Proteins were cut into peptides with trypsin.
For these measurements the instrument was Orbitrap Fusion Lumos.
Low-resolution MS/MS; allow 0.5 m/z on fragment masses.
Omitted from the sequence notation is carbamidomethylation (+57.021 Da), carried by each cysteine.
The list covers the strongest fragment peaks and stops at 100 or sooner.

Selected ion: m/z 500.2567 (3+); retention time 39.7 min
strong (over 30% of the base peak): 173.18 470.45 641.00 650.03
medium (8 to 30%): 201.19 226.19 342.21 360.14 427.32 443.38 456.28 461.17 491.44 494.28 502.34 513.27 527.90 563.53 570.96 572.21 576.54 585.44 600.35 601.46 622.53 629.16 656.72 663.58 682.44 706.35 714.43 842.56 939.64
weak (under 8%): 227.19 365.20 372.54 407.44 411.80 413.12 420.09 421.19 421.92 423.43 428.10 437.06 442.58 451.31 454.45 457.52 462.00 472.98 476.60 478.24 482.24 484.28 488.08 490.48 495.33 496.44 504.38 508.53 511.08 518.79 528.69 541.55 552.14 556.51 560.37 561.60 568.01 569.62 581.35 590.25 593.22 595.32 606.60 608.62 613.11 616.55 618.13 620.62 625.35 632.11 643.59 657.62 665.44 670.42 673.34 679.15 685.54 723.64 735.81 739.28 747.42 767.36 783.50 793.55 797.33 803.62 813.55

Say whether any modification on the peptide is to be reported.
None.

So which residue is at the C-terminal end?
K, lysine.

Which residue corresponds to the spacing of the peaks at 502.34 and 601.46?
Gap 99.12: valine (V), residue mass 99.07.

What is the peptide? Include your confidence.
{"SIEDDPKLVHSMK": "almost certain, 99%"}

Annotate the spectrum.
365.20 y3
502.34 y4
601.46 y5
714.43 y6
842.56 y7
939.64 y8
470.45 y8²⁺
527.90 y9²⁺
585.44 y10²⁺
650.03 y11²⁺
706.35 y12²⁺
201.19 b2
560.37 b5
484.28 y4-H2O
576.54 y10-H2O²⁺
641.00 y11-H2O²⁺
427.32 b4-H2O
173.18 a2
494.28 p-H2O³⁺

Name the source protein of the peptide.
Nebulin isoform X1 (NEB, A0ABM5F1Q5), residues 3049 to 3061.